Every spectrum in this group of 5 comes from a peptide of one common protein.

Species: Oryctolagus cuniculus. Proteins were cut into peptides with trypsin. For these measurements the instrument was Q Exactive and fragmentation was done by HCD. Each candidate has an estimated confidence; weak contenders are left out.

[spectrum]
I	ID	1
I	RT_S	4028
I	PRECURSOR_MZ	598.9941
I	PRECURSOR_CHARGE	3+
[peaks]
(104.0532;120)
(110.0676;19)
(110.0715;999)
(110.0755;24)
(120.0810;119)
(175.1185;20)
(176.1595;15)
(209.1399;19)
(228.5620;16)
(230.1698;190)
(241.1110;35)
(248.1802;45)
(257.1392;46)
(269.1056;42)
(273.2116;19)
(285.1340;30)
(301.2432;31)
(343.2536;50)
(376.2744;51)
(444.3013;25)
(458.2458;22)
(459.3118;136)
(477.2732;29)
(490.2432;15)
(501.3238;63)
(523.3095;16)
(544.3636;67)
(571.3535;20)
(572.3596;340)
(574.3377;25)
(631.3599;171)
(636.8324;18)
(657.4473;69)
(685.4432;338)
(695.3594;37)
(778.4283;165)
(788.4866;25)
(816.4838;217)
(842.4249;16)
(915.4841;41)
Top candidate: (+229.16)-LTGAIMHFGN(+0.98)M(+15.99)K(+229.16) (high, 95%)
Peak labels:
- 104.0532: immonium M
- 110.0715: immonium H
- 120.0810: immonium F
- 230.1698: whole tag
- 241.1110: internal MH-CO
- 257.1392: internal HF-CO
- 269.1056: internal MH
- 285.1340: internal HF
- 343.2536: b_1
- 376.2744: y_1
- 444.3013: b_2
- 458.2458: y_6-CH4SO++
- 459.3118: y_2-CH4SO
- 477.2732: b_7++
- 490.2432: y_6++
- 501.3238: b_3
- 523.3095: y_2
- 544.3636: a_4
- 572.3596: b_4
- 574.3377: y_3-CH4SO
- 631.3599: y_4-CH4SO
- 636.8324: b_10++
- 657.4473: a_5
- 685.4432: b_5
- 695.3594: y_4
- 778.4283: y_5-CH4SO
- 788.4866: a_6
- 816.4838: b_6
- 842.4249: y_5
- 915.4841: y_6-CH4SO

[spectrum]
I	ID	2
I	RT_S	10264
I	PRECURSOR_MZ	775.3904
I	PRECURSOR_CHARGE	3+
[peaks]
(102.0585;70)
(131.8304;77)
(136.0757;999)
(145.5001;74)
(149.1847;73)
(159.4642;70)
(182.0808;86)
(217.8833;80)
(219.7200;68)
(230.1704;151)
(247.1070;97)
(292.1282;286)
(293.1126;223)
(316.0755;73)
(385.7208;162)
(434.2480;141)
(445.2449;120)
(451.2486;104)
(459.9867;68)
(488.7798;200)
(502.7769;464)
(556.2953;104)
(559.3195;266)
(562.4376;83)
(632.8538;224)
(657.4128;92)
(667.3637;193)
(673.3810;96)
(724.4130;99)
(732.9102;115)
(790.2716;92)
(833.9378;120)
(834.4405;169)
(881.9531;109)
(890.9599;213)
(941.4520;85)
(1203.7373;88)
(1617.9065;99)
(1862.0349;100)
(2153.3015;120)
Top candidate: (+229.16)-RSEAPPHIFSISDNAYQY (very high, 99%)
Peak labels:
- 136.0757: immonium Y
- 182.0808: y_1
- 230.1704: whole tag
- 292.1282: y_2-H2O
- 293.1126: y_2-NH3
- 385.7208: b_5++
- 434.2480: b_6++
- 502.7769: b_7++
- 559.3195: b_8++
- 632.8538: b_9++
- 667.3637: b_10-H2O++
- 673.3810: b_4
- 732.9102: b_11++
- 833.9378: b_13++
- 834.4405: b_13++ 13C
- 881.9531: b_14-H2O++
- 890.9599: b_14++

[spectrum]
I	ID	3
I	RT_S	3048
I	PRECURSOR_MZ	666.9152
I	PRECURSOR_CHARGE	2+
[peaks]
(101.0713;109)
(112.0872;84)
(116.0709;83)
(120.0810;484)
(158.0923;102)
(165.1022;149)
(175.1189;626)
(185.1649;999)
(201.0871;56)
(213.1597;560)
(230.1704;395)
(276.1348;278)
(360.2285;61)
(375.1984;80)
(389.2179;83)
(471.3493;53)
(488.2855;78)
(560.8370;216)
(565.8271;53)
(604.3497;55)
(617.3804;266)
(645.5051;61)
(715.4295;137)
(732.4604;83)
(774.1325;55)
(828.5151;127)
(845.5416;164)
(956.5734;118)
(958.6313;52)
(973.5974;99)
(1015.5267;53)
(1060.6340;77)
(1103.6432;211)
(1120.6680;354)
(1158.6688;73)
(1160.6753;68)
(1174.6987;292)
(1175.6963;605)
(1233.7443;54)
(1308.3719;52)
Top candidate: VIFQLK(+229.16)AER (very high, 99%)
Peak labels:
- 101.0713: immonium Q
- 112.0872: immonium R-NH3
- 120.0810: immonium F
- 158.0923: y_1-NH3
- 175.1189: y_1
- 185.1649: a_2
- 201.0871: internal AE
- 213.1597: b_2
- 230.1704: whole tag
- 276.1348: internal FQ
- 360.2285: b_3
- 375.1984: y_3
- 389.2179: internal IFQ
- 471.3493: internal LK(+229.16)
- 488.2855: b_4
- 560.8370: y_7++
- 617.3804: y_8++
- 715.4295: y_4-NH3
- 732.4604: y_4
- 828.5151: y_5-NH3
- 845.5416: y_5
- 956.5734: y_6-NH3
- 958.6313: b_6
- 973.5974: y_6
- 1103.6432: y_7-NH3
- 1120.6680: y_7
- 1233.7443: y_8

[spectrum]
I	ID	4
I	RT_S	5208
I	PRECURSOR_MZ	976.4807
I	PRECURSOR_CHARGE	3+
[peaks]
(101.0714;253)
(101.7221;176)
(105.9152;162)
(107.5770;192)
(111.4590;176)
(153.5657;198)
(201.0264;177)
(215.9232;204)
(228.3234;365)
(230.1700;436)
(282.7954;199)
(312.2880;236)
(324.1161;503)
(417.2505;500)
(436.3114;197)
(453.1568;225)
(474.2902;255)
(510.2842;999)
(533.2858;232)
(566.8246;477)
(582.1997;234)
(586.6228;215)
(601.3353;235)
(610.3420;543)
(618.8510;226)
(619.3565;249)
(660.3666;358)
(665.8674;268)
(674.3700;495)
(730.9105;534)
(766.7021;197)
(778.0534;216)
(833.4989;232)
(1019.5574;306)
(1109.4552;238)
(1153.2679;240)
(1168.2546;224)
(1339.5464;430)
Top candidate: (+229.16)-K(+229.16)MDADLSQLQTEVEEAVQ(+0.98)EC(+45.99)R (very high, 98%)
Peak labels:
- 101.0714: immonium Q
- 230.1700: whole tag
- 324.1161: y_2
- 417.2505: b_3++
- 453.1568: y_3
- 510.2842: b_5++
- 566.8246: b_6++
- 582.1997: y_4
- 601.3353: b_7-H2O++
- 610.3420: b_7++
- 674.3700: b_8++
- 730.9105: b_9++
- 833.4989: b_3
- 1019.5574: b_5
- 1109.4552: y_9
- 1339.5464: y_11

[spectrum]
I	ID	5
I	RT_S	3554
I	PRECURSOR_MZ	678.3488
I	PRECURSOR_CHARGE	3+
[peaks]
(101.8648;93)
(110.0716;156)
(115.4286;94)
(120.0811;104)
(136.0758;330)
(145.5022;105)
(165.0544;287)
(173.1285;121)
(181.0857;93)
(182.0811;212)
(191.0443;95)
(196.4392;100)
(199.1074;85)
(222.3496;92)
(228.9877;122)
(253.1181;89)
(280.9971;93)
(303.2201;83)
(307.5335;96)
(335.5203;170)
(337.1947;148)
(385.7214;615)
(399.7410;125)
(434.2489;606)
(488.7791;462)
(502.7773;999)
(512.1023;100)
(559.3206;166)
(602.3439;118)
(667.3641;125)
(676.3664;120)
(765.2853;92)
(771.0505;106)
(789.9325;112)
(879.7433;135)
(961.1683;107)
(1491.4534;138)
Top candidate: (+229.16)-RSEAPPHIFSISDNAY (very high, 99%)
Peak labels:
- 110.0716: immonium H
- 120.0811: immonium F
- 136.0758: immonium Y
- 182.0811: y_1
- 253.1181: y_2
- 337.1947: b_4++
- 385.7214: b_5++
- 434.2489: b_6++
- 502.7773: b_7++
- 559.3206: b_8++
- 602.3439: b_3
- 667.3641: b_10-H2O++
- 676.3664: b_10++

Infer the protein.
Myosin-7 (MYH7, G1TW48).